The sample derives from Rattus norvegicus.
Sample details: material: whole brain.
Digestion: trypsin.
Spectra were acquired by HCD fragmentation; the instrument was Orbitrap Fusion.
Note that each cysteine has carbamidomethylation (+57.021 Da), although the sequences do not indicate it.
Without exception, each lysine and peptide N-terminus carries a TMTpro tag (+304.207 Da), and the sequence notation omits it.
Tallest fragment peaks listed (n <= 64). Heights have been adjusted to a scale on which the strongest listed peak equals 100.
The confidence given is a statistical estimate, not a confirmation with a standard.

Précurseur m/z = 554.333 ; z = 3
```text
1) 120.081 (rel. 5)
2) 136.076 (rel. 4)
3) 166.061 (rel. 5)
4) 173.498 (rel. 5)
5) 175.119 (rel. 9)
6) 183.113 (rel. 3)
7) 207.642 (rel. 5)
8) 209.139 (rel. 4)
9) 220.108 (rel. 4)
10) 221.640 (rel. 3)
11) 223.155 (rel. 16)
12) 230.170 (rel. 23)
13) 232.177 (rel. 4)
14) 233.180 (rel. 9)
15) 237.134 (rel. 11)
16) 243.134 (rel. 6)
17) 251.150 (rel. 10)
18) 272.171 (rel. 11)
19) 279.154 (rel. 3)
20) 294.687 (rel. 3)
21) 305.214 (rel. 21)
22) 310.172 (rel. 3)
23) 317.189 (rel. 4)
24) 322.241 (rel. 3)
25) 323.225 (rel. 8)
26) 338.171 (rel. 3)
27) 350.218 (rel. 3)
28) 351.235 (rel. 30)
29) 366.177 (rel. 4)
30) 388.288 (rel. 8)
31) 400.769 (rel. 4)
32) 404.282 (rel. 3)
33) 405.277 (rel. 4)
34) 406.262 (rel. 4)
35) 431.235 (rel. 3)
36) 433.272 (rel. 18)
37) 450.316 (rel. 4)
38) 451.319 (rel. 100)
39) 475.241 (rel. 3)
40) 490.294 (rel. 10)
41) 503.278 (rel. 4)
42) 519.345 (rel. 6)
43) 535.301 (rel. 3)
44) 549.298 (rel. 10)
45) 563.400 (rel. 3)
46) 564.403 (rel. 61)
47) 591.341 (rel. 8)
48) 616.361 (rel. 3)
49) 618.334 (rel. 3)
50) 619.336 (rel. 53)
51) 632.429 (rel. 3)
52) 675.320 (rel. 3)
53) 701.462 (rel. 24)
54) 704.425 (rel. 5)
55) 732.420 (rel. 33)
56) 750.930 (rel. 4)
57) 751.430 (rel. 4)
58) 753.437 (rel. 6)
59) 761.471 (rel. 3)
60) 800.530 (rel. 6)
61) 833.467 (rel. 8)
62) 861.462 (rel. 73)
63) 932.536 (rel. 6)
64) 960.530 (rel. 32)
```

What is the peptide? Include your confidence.
QGELEVHIK (prob. 0.99)

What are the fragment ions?
y1 (451.319) | y2 (564.403) | y3 (701.462) | y3 2+ (351.235) | y4 (800.530) | y4 2+ (400.769) | b1 (433.272) | b2 (490.294) | b3 (619.336) | b4 (732.420) | b5 (861.462) | b6 (960.530) | b7 2+ (549.298) | a1 (405.277) | a3 (591.341) | a4 (704.425) | a5 (833.467) | a6 (932.536) | internal-VH-CO (209.139) | internal-HI-CO (223.155) | internal-VH (237.134) | internal-EL (243.134) | internal-HI (251.150) | internal-VHI (350.218) | internal-EVH (366.177) | whole tag (305.214)

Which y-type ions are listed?
y1, y2, y3 and y4.

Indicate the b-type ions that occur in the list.
b1, b2, b3, b4, b5, b6 and b7.